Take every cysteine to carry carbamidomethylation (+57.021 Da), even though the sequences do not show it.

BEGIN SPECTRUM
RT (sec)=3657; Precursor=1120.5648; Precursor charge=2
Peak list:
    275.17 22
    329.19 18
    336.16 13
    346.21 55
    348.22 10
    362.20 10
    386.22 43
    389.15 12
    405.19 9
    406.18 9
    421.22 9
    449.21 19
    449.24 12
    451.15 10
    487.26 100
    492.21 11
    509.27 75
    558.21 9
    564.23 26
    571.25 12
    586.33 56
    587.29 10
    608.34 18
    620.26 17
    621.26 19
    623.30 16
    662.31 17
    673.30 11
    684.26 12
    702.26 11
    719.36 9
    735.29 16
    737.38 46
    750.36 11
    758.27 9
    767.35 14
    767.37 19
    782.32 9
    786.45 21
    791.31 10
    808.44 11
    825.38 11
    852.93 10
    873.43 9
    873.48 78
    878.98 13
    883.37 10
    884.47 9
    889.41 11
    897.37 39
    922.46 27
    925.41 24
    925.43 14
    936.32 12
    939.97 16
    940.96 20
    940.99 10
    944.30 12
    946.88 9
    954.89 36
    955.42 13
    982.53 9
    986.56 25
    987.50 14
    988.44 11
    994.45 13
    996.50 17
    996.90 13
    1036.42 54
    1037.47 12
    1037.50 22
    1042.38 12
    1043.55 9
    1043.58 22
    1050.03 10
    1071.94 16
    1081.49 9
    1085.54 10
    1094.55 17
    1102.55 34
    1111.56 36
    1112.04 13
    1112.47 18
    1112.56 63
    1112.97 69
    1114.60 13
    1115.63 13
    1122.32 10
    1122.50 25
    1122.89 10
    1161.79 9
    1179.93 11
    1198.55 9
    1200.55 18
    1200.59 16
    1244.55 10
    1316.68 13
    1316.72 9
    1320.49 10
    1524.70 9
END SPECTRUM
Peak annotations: y3+ +PGR at 329.19, y4+ +G at 386.22, y5+ +T at 487.26, y6+ +V at 586.33, y8+ +SL at 786.45, y9+ +S at 873.48, y10+ +I at 986.56, y11+ +G at 1043.58, y12+ +A at 1114.60, y16++ at 737.38, y19++ +SGS at 852.93, y21++ +SS at 939.97, y22++ +I at 996.50, b3+ +TFI at 362.20, b4+ +S at 449.24, b6+ +SS at 623.30, b8+ +GS at 767.35, b10+ +GT at 925.43, y22-H2O++ at 987.50, b7-H2O+ at 662.31, b11-H2O+ at 994.45, b17-NH3+ at 1524.70, parent-H2O++ at 1111.56, parent-NH3++ at 1112.04
First choice: TFISSSGSGTSNAGISSLVTGPGR
Match probability: 99%
Elemental formula: C93H154N28O36
Calculated mass: 2239.1081 Da
Intensity explained: 33%
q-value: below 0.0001
Neutral mass: 2239.115 Da

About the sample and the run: In terms of species, the sample is from Adineta vaga. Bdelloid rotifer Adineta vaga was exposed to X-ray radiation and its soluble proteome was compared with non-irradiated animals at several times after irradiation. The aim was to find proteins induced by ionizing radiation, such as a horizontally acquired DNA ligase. Experimental condition: material: whole animal soluble protein extract. The digesting enzyme was trypsin. The peptides were measured on timsTOF Pro.